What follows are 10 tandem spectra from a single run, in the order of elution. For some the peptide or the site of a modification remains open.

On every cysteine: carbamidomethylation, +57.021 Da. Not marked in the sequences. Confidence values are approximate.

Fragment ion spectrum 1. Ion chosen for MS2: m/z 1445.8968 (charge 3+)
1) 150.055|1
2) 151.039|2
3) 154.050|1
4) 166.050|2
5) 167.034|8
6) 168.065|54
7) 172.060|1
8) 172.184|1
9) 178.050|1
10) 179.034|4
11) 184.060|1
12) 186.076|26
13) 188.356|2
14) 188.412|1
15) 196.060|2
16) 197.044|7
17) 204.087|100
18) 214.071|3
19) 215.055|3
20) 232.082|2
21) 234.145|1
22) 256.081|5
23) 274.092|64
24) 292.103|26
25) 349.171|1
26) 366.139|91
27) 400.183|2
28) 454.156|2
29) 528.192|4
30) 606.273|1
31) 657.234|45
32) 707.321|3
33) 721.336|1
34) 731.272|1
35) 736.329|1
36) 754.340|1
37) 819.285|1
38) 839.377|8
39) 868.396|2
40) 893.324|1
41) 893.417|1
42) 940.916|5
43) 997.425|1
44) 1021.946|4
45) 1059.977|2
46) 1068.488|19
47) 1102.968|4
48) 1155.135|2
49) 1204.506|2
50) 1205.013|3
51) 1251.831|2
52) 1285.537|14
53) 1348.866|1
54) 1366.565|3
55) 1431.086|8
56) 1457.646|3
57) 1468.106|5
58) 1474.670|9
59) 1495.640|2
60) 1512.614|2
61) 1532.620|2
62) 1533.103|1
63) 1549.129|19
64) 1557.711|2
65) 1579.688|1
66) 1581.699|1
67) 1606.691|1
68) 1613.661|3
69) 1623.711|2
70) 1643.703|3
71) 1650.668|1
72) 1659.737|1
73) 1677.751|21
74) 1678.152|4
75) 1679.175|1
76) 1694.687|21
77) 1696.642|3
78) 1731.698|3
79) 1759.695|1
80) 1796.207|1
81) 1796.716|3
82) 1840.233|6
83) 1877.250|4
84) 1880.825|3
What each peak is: [(721.34, "y6"), (754.34, "b6"), (868.40, "b7"), (997.43, "b8"), (736.33, "b6-18"), (168.07, "HexNAc-2H2O"), (186.08, "HexNAc-H2O"), (204.09, "HexNAc"), (274.09, "NeuAc-H2O"), (292.10, "NeuAc"), (366.14, "HexHexNAc"), (528.19, "Hex2HexNAc"), (657.23, "HexHexNAcNeuAc"), (839.38, "Y1^2+"), (940.92, "Y2^2+"), (1021.95, "Y3^2+"), (1102.97, "Y4^2+"), (1474.67, "Y0"), (1677.75, "Y1"), (1880.83, "Y2")]
Sequences that fit:
1. YAEDKFN(+2861.00)ETTEK (fairly confident, 90%)
Modifications: an N-glycan of composition HexNAc5Hex6NeuAc3 on N7; Theoretical neutral mass: 4334.6624 Da; Precursor mass error: +1.4 ppm; Observed mass: 4334.669 Da; Order not fixed by the main ion series: Y1-F6, T9-K12

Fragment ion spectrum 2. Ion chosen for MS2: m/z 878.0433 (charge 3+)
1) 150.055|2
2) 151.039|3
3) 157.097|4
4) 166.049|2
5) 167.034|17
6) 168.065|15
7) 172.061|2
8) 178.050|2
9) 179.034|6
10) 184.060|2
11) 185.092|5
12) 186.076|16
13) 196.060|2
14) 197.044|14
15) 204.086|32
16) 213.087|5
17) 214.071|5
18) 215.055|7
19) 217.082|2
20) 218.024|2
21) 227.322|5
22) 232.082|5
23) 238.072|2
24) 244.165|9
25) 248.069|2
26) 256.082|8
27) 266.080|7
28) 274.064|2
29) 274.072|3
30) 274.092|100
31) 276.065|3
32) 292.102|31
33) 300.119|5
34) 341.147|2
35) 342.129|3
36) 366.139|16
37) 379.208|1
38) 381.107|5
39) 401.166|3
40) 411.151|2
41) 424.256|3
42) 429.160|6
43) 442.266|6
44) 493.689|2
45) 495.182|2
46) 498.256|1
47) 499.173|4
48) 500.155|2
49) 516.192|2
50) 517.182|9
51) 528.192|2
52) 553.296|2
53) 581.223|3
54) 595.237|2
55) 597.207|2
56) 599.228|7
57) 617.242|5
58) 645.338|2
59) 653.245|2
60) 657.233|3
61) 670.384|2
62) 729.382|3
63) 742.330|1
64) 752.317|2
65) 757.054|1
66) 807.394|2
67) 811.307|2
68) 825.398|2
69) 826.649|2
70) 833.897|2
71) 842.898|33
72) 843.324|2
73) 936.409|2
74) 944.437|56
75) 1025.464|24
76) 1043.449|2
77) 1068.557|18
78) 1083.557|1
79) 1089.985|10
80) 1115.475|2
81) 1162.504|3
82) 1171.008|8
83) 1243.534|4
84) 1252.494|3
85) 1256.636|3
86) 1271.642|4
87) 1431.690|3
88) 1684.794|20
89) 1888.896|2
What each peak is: [(244.17, "y2"), (442.27, "y4"), (729.38, "y7"), (1068.56, "y10"), (1256.64, "y12"), (185.09, "b2"), (300.12, "b3"), (429.16, "b4"), (516.19, "b5"), (617.24, "b6"), (1043.45, "b10"), (1243.53, "b12"), (424.26, "y4-18"), (553.30, "y5-18"), (411.15, "b4-18"), (599.23, "b6-18"), (157.10, "a2"), (401.17, "a4"), (168.07, "HexNAc-2H2O"), (186.08, "HexNAc-H2O"), (204.09, "HexNAc"), (274.09, "NeuAc-H2O"), (292.10, "NeuAc"), (366.14, "HexHexNAc"), (657.23, "HexHexNAcNeuAc"), (842.90, "Y0^2+"), (944.44, "Y1^2+"), (1684.79, "Y0"), (213.09, "internal PD"), (217.08, "internal ES"), (342.13, "internal PDE"), (498.26, "internal PELSA")]
Sequences that fit:
1. SPDESTPELSAEPTPK + O-linked sugar of composition HexNAc1Hex1NeuAc2 (+947.323 Da) (site open) (fairly confident, 90%)
Observed mass: 2631.108 Da

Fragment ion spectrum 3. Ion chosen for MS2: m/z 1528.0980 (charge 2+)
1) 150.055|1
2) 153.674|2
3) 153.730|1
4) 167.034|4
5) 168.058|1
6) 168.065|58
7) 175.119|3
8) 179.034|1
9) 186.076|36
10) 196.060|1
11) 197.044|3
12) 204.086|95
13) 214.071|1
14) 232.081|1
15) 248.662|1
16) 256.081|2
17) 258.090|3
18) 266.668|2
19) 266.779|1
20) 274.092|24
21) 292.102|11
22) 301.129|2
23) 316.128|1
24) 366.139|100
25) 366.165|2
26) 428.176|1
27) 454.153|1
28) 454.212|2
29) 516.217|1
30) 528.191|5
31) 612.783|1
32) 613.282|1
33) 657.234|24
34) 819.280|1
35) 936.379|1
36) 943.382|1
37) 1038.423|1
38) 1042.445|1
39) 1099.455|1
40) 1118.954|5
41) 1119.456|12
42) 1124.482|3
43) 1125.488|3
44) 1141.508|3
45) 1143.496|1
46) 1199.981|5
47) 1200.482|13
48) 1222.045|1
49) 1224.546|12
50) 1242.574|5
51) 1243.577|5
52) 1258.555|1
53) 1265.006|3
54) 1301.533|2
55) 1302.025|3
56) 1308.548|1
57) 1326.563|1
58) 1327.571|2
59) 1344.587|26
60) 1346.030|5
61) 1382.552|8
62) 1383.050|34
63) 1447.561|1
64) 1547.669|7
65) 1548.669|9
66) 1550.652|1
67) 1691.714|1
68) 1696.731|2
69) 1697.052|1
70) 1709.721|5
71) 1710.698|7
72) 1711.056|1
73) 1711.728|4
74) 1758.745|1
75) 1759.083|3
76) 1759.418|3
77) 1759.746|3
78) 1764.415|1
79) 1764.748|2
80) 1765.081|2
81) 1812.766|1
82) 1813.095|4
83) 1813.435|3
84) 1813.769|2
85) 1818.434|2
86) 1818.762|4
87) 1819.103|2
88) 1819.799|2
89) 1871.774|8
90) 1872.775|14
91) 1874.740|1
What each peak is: [(175.12, "y1"), (316.13, "b2"), (168.07, "HexNAc-2H2O"), (186.08, "HexNAc-H2O"), (204.09, "HexNAc"), (274.09, "NeuAc-H2O"), (292.10, "NeuAc"), (366.14, "HexHexNAc"), (528.19, "Hex2HexNAc"), (657.23, "HexHexNAcNeuAc"), (936.38, "Y4^2+"), (1141.51, "Y0"), (1344.59, "Y1"), (1547.67, "Y2"), (1709.72, "Y3"), (1871.77, "Y4"), (1548.67, "Y2 isotope"), (1872.78, "Y4 isotope")]
Sequences that fit:
1. WEYCN(+1913.68)LTR (fairly confident, 90%)
Modifications: an N-glycan of composition HexNAc4Hex5NeuAc1 on N5; Theoretical neutral mass: 3054.1793 Da; Precursor mass error: +0.7 ppm; Observed mass: 3054.181 Da; Order not fixed by the main ion series: W1-E2, Y3-T7

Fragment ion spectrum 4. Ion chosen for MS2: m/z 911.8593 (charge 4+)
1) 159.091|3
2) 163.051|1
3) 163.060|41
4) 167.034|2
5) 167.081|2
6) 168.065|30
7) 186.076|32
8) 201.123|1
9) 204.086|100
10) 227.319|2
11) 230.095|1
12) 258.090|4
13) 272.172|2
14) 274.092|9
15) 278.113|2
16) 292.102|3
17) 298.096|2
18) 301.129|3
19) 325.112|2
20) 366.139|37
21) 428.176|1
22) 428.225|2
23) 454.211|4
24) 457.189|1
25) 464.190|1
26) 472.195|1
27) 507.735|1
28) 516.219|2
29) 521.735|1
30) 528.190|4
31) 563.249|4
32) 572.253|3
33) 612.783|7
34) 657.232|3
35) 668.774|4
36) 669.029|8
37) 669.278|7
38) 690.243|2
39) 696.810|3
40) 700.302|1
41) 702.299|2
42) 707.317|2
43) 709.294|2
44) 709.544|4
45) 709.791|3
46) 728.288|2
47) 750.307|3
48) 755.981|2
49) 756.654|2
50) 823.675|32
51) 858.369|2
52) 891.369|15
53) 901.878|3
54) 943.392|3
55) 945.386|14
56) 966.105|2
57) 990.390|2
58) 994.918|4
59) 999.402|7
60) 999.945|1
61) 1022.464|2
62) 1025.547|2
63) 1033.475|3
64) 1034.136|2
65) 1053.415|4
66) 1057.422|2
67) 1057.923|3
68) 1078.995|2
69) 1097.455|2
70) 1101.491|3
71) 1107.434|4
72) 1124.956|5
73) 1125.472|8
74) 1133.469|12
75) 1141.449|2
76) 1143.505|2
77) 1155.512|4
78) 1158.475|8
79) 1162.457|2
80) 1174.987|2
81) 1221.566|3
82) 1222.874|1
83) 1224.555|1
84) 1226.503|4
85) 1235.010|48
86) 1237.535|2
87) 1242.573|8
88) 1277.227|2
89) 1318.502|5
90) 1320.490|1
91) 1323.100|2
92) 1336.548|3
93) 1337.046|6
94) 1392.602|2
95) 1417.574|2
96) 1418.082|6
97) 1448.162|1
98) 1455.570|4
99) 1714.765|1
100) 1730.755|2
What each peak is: [(428.23, "y4"), (702.30, "y6"), (990.39, "y8"), (1158.48, "y10"), (1318.50, "y11"), (1455.57, "y12"), (728.29, "y12^2+"), (858.37, "y14^2+"), (901.88, "y15^2+"), (994.92, "y16^2+"), (278.11, "b2"), (464.19, "b3"), (1141.45, "y10-17"), (709.79, "b11-18^2+"), (168.07, "HexNAc-2H2O"), (186.08, "HexNAc-H2O"), (204.09, "HexNAc"), (366.14, "HexHexNAc"), (528.19, "Hex2HexNAc"), (668.77, "Y2^4+"), (709.29, "Y3^4+"), (755.98, "Y0^3+"), (823.68, "Y1^3+"), (891.37, "Y2^3+"), (945.39, "Y3^3+"), (999.40, "Y4^3+"), (1053.42, "Y5^3+"), (1133.47, "Y0^2+"), (1235.01, "Y1^2+"), (1336.55, "Y2^2+"), (1417.57, "Y3^2+"), (230.10, "internal CP-28"), (258.09, "internal CP"), (298.10, "internal HC"), (301.13, "internal NW"), (457.19, "internal PACQ"), (159.09, "imm. W"), (669.03, "Y2^4+ isotope"), (669.28, "Y2^4+ 2nd isotope"), (709.54, "Y3^4+ isotope"), (1337.05, "Y2^2+ isotope"), (1418.08, "Y3^2+ isotope")]
Sequences that fit:
1. YNWSFIHCPACQCNGHSK carrying about 1378 Da of N-glycan of unsettled composition (fairly confident, 90%)
Observed mass: 3643.408 Da

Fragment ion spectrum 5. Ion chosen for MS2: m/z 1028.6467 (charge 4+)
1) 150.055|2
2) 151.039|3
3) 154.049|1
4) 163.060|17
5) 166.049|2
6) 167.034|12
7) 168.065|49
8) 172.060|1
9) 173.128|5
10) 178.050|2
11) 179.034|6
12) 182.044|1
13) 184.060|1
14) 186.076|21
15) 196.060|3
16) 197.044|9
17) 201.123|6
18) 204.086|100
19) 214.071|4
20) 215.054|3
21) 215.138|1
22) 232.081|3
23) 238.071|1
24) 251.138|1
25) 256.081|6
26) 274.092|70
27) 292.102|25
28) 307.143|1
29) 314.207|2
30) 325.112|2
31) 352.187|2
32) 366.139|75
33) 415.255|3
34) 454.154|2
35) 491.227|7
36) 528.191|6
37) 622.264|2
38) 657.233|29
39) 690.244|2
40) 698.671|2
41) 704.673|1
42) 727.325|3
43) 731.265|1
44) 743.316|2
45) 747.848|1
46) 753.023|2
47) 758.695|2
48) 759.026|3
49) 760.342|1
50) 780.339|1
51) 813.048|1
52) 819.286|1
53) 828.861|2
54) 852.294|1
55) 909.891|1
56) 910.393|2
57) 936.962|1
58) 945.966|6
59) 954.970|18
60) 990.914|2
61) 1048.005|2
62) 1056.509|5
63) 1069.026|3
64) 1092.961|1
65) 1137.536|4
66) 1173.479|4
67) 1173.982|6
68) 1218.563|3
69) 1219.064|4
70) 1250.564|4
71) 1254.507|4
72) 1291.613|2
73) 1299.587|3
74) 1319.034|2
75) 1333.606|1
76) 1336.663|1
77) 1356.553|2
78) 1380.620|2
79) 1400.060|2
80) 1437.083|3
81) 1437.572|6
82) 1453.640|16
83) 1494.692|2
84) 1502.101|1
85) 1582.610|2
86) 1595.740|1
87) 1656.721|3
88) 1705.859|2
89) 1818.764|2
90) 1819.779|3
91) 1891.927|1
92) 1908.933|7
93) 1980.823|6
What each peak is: [(307.14, "y2"), (491.23, "y4"), (622.26, "y5"), (780.34, "y7"), (760.34, "b7"), (743.32, "b7-17"), (168.07, "HexNAc-2H2O"), (186.08, "HexNAc-H2O"), (204.09, "HexNAc"), (274.09, "NeuAc-H2O"), (292.10, "NeuAc"), (366.14, "HexHexNAc"), (528.19, "Hex2HexNAc"), (657.23, "HexHexNAcNeuAc"), (727.33, "Y1^2+"), (828.86, "Y2^2+"), (909.89, "Y3^2+"), (990.91, "Y4^2+"), (1250.56, "Y0"), (1453.64, "Y1"), (1656.72, "Y2"), (1818.76, "Y3"), (1980.82, "Y4"), (910.39, "Y3^2+ isotope"), (1819.78, "Y3 isotope")]
Sequences that fit:
1. LGN(+2861.00)WSAMPSCK (fairly confident, 90%)
Modifications: an N-glycan of composition HexNAc5Hex6NeuAc3 on N3; Theoretical neutral mass: 4110.5584 Da; Precursor mass error: -0.2 ppm; Observed mass: 4110.558 Da; Order not fixed by the main ion series: L1-W4, S5-A6, P8-S9, C10-K11

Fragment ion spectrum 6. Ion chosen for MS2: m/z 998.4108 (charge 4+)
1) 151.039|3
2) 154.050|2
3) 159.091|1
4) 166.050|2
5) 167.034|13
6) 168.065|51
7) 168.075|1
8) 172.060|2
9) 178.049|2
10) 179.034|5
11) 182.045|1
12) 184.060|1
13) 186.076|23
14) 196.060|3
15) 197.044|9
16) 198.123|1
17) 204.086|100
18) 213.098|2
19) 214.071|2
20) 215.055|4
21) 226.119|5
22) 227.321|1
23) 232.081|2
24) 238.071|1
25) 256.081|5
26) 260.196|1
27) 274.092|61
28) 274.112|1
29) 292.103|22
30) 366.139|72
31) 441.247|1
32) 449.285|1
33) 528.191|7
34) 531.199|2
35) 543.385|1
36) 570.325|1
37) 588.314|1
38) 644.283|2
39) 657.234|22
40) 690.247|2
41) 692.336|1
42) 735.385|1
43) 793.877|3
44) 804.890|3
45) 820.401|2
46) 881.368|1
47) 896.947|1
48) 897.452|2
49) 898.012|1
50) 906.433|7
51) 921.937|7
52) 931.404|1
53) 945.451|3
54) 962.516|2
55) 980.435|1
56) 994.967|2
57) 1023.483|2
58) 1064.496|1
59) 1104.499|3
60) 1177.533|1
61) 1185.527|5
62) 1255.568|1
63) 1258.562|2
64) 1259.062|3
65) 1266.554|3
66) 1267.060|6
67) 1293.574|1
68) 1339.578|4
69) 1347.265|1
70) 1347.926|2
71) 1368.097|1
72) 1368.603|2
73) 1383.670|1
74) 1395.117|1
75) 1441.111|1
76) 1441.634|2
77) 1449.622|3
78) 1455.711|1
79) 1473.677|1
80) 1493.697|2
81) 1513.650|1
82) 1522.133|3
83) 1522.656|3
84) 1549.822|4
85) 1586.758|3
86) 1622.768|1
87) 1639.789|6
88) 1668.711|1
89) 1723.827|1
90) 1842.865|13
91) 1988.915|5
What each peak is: [(441.25, "b5"), (588.31, "b6"), (735.39, "b7"), (962.52, "b9"), (1493.70, "b13"), (168.07, "HexNAc-2H2O"), (186.08, "HexNAc-H2O"), (204.09, "HexNAc"), (274.09, "NeuAc-H2O"), (292.10, "NeuAc"), (366.14, "HexHexNAc"), (528.19, "Hex2HexNAc"), (657.23, "HexHexNAcNeuAc"), (820.40, "Y0^2+"), (921.94, "Y1^2+"), (994.97, "Y1+Fuc^2+"), (1023.48, "Y2^2+"), (1104.50, "Y3^2+"), (1185.53, "Y4^2+"), (1266.55, "Y5^2+"), (1639.79, "Y0"), (1842.87, "Y1"), (1988.92, "Y1+Fuc"), (1267.06, "Y5^2+ isotope")]
Sequences that fit:
1. AGLQAFFQVQECN(+2350.83)K (fairly confident, 90%)
Modifications: an N-glycan of composition HexNAc4Hex5Fuc1NeuAc2 on N13; Theoretical neutral mass: 3989.6128 Da; Precursor mass error: +0.3 ppm; Observed mass: 3989.614 Da; Order not fixed by the main ion series: A1-A5, Q8-V9, Q10-N13

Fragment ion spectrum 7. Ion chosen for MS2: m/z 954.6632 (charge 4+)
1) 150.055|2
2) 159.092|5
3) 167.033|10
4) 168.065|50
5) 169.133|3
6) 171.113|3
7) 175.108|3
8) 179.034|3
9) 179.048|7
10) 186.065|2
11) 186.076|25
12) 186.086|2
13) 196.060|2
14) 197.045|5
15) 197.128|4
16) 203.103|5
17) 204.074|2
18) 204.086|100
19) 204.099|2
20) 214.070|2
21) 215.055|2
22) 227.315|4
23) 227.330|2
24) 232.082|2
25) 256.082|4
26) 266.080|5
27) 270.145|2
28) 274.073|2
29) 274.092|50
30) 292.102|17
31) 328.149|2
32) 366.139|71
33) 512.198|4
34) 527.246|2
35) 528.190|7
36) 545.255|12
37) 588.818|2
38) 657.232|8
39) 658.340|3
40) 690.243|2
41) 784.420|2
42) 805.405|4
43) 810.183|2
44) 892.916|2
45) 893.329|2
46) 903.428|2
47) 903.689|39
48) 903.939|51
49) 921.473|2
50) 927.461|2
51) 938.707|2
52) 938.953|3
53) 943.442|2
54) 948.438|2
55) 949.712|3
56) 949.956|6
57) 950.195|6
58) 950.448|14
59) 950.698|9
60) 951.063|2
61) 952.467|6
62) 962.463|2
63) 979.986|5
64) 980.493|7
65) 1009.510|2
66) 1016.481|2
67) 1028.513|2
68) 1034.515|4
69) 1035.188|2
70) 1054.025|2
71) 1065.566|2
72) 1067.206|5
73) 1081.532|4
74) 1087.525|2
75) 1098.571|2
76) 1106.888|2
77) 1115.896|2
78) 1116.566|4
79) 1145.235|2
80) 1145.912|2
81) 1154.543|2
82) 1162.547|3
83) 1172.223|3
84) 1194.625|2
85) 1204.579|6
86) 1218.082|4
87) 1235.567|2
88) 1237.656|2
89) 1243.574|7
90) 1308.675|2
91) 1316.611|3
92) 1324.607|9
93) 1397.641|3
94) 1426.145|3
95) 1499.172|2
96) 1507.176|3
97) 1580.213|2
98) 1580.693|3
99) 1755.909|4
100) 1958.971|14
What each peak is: [(545.26, "y5"), (658.34, "y6"), (805.41, "y7"), (952.47, "y8"), (1065.57, "y9"), (1237.66, "y11"), (1098.57, "b10"), (1308.68, "b12"), (527.25, "y5-18"), (1081.53, "b10-17"), (1194.63, "b11-17"), (168.07, "HexNAc-2H2O"), (186.08, "HexNAc-H2O"), (204.09, "HexNAc"), (274.09, "NeuAc-H2O"), (292.10, "NeuAc"), (366.14, "HexHexNAc"), (512.20, "HexHexNAcFuc"), (528.19, "Hex2HexNAc"), (657.23, "HexHexNAcNeuAc"), (979.99, "Y1^2+"), (1154.54, "Y2+Fuc^2+"), (1162.55, "Y3^2+"), (1243.57, "Y4^2+"), (1324.61, "Y5^2+"), (1755.91, "Y0"), (1958.97, "Y1"), (171.11, "internal LG"), (186.09, "internal NA"), (980.49, "Y1^2+ isotope")]
Sequences that fit:
1. YLGN(+2059.73)ATAIFFLPDEGK (fairly confident, 90%)
Modifications: an N-glycan of composition HexNAc4Hex5Fuc1NeuAc1 on N4; Theoretical neutral mass: 3814.6229 Da; Precursor mass error: +0.2 ppm; Observed mass: 3814.624 Da; Order not fixed by the main ion series: Y1-A5, T6-A7, D13-K16

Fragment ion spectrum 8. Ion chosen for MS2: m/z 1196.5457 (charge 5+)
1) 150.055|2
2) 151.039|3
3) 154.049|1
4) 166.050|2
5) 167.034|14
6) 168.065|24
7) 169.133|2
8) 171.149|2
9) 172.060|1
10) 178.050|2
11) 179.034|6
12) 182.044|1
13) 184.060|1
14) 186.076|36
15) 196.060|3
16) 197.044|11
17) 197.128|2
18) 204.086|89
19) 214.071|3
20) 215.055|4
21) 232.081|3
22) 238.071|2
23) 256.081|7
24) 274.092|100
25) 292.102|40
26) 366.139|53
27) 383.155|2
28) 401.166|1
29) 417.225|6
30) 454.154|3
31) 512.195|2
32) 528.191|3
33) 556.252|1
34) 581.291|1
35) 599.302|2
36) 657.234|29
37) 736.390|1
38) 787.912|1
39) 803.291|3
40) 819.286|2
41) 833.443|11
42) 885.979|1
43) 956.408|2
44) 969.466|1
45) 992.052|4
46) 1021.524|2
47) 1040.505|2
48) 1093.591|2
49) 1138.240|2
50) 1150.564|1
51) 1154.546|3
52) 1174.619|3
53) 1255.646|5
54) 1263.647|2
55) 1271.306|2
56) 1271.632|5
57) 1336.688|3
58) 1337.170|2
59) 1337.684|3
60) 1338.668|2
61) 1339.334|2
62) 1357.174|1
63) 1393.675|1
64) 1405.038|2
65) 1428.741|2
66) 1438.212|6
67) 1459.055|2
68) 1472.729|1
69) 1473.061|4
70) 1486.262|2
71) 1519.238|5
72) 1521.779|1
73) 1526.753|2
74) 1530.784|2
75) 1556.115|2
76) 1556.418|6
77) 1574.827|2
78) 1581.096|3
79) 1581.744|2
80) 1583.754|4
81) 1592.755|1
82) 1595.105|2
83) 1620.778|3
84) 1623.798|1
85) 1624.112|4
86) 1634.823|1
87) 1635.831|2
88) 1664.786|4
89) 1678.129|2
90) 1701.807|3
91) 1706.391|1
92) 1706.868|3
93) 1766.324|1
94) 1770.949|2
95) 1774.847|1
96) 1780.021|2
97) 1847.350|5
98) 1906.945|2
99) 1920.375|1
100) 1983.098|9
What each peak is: nothing assigned
Sequences that fit: unassigned
Observed mass: 5977.692 Da

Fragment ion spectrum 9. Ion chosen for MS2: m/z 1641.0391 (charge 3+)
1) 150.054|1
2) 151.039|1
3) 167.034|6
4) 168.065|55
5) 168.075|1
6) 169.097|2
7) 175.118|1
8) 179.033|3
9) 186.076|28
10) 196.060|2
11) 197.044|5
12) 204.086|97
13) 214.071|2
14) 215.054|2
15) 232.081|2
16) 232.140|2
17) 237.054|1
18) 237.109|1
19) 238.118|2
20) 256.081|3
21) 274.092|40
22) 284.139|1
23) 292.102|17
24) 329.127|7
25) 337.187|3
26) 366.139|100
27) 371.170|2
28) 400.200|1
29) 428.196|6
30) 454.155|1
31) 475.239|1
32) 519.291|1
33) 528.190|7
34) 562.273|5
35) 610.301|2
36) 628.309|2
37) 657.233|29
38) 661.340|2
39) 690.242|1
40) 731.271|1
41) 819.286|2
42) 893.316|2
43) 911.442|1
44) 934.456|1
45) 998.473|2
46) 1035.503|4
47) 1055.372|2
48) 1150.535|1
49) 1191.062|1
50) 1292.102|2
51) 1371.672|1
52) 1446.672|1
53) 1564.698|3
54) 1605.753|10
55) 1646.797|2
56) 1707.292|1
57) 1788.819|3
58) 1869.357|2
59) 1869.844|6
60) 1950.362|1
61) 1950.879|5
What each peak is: [(175.12, "y1"), (232.14, "y2"), (475.24, "y4"), (562.27, "y5"), (661.34, "y6"), (934.46, "y8"), (1035.50, "y9"), (1150.54, "y10"), (628.31, "b6"), (911.44, "b8"), (998.47, "b9"), (1371.67, "b12"), (1646.80, "b14"), (610.30, "b6-18"), (168.07, "HexNAc-2H2O"), (186.08, "HexNAc-H2O"), (204.09, "HexNAc"), (274.09, "NeuAc-H2O"), (292.10, "NeuAc"), (366.14, "HexHexNAc"), (528.19, "Hex2HexNAc"), (657.23, "HexHexNAcNeuAc"), (1605.75, "Y1^2+"), (1707.29, "Y2^2+"), (1869.36, "Y4^2+"), (1950.36, "Y5^2+"), (169.10, "internal PA"), (284.14, "internal PW"), (329.13, "internal PAC"), (371.17, "internal PWS"), (428.20, "internal PACV"), (1869.84, "Y4^2+ isotope"), (1950.88, "Y5^2+ isotope")]
Sequences that fit:
1. SIPACVPWSPYLFQPN(+1913.68)DTCIVSGWGR (fairly confident, 90%)
Modifications: an N-glycan of composition HexNAc4Hex5NeuAc1 on N16; Theoretical neutral mass: 4920.0927 Da; Precursor mass error: +0.6 ppm; Observed mass: 4920.095 Da; Order not fixed by the main ion series: S1-V6, P7-W8, P10-L12, F13-Q14, P15-N16, C19-I20, G23-W24

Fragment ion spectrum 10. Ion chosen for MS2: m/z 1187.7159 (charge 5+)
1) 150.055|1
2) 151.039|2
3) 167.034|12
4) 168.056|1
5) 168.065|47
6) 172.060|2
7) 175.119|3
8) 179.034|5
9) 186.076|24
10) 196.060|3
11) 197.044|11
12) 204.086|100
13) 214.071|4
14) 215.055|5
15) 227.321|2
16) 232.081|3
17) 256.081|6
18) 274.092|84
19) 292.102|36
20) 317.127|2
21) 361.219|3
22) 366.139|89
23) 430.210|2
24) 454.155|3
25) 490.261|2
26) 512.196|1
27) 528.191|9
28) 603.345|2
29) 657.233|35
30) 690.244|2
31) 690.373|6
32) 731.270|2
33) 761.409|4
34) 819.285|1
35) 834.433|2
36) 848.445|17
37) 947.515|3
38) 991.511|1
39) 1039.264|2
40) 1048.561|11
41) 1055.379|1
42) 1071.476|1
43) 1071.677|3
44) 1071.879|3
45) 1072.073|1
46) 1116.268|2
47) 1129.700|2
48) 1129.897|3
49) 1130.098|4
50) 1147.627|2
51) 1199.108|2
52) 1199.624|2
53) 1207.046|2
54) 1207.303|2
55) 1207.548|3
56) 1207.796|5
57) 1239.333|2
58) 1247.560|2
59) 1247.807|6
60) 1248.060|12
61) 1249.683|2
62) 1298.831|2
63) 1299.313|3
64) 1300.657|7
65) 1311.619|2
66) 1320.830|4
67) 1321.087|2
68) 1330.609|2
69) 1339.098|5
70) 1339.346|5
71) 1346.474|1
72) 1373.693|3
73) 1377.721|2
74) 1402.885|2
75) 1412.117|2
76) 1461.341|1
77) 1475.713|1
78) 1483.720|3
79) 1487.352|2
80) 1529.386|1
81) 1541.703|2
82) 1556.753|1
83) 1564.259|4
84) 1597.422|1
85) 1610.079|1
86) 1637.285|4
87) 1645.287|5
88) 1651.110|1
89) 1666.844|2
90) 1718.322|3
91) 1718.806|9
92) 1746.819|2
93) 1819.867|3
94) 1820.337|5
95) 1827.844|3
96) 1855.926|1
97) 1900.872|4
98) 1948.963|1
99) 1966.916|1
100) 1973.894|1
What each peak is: [(175.12, "y1"), (361.22, "y3"), (490.26, "y4"), (603.35, "y5"), (690.37, "y6"), (761.41, "y7"), (848.45, "y8"), (947.52, "y9"), (1048.56, "y10"), (1147.63, "y11"), (1377.72, "y13"), (317.13, "b3"), (430.21, "b4"), (168.07, "HexNAc-2H2O"), (186.08, "HexNAc-H2O"), (204.09, "HexNAc"), (274.09, "NeuAc-H2O"), (292.10, "NeuAc"), (366.14, "HexHexNAc"), (512.20, "HexHexNAcFuc"), (528.19, "Hex2HexNAc"), (657.23, "HexHexNAcNeuAc"), (1199.11, "Y0^2+"), (1300.66, "Y1^2+"), (1373.69, "Y1+Fuc^2+"), (1564.26, "Y4^2+"), (1645.29, "Y5^2+")]
Sequences that fit:
1. GCVLLSYLNETVTVSASLESVR with an N-glycan of about 3535 Da, composition not settled, taking the precursor as the M+2 isotope peak (fairly confident, 90%)
Observed mass: 5933.543 Da

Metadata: Sample details: material: plasma. enzyme=trypsin. Fragmentation by HCD.